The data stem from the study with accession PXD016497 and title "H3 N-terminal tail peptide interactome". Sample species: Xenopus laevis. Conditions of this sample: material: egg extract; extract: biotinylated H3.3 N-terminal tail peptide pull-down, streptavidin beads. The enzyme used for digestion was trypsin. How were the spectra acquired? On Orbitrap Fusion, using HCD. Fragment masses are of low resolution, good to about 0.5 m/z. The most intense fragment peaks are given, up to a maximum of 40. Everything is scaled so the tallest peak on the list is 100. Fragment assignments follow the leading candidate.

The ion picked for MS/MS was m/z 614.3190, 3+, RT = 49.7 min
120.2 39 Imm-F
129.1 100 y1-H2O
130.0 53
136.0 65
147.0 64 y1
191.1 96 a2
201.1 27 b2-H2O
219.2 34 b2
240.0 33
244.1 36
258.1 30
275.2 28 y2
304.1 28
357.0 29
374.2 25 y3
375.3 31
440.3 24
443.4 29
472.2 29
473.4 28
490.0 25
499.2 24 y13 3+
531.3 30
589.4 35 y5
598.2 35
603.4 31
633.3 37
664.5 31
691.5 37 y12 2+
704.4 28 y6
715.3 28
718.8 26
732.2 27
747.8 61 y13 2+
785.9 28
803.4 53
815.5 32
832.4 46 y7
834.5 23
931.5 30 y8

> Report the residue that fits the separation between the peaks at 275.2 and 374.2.
Observed difference: 99.0. Matching residue: valine (V). Residue mass: 99.1.

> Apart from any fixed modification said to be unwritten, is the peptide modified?
No.

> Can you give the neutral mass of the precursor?
1839.935 Da = 3 × (m/z − 1.00728).

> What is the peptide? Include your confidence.
AFQISTDFVQDSKVQK
Posterior probability: 99%
Competing matches: none close